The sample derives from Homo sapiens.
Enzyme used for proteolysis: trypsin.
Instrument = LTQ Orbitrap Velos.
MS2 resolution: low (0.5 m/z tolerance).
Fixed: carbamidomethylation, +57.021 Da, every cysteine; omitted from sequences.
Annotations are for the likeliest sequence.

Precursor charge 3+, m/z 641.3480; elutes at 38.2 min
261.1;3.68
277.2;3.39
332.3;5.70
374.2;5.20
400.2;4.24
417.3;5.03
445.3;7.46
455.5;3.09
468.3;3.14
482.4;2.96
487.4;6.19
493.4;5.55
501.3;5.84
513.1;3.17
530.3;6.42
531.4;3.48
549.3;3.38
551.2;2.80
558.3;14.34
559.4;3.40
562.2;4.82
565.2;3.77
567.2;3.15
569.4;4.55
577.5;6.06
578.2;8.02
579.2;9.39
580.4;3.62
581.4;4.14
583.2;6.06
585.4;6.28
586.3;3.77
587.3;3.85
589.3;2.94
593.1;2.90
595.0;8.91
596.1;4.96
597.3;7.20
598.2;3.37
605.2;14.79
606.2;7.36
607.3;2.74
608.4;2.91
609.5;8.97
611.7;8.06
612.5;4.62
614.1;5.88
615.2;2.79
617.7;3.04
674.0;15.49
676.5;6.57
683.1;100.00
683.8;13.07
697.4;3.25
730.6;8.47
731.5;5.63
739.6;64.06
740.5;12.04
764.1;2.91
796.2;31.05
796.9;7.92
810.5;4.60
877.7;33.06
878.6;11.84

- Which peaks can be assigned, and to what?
  400.2 (y3 +PQR), 501.3 (y4 +T), 578.2 (y10(2+)), 683.1 (y12(2+) +PL), 739.6 (y13(2+) +L), 796.2 (y14(2+) +I), 877.7 (y15(2+) +Y), 332.3 (b3 +APY), 445.3 (b4 +I), 558.3 (b5 +L), 674.0 (y12-H2O(2+)), 730.6 (y13-H2O(2+)), 559.4 (b5 iso1)

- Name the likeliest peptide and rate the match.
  {"APYILPLQTDTAHTPQR": "90%"}

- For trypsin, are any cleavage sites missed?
  No missed cleavages.